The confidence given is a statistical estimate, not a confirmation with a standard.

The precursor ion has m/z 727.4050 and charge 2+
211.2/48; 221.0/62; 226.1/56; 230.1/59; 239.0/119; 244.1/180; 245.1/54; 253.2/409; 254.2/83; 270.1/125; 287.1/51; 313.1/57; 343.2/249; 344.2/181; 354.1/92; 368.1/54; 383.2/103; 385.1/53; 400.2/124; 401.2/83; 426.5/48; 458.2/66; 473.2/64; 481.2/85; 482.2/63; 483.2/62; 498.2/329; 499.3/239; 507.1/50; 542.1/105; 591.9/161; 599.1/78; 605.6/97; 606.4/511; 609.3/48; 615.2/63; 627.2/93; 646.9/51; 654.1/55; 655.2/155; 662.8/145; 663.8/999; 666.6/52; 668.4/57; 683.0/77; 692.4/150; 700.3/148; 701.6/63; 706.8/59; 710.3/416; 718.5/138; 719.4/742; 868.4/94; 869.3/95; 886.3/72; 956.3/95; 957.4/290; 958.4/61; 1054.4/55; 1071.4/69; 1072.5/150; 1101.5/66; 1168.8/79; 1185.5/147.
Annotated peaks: 244.1 -> y(2); 400.2 -> y(3); 956.3 -> y(8); 1071.4 -> y(9); 270.1 -> b(2); 383.2 -> b(3); 498.2 -> b(4); 868.4 -> b(8); 226.1 -> y(2)-H2O; 481.2 -> b(4)-NH3; 718.5 -> precursor-H2O 2+
Candidate: LRLDANQGWRPK
Chance of being right: 99%
Could also be: nothing close
Mods: none | Molecular formula: C64H104N22O17 | Intensity explained: 16% | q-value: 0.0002 | Source protein: L-Ala-D/L-Glu epimerase (ykfB, O34508) | Position in protein: 188-199 | Protein's organism: Bacillus subtilis | Measured neutral mass: 1452.795 Da

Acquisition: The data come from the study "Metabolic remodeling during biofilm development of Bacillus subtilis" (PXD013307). Biological source: Bacillus subtilis subsp. subtilis NCIB 3610 = ATCC 6051 = DSM 10. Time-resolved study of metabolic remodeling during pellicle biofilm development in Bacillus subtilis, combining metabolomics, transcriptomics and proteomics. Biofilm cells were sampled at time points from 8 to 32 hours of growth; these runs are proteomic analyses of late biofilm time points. Recorded for this sample: strain: NCIB 3610; material: pellicle biofilm cells; time: 32 h. enzyme=trypsin. These are HCD spectra. MS2 resolution: low (0.5 m/z tolerance).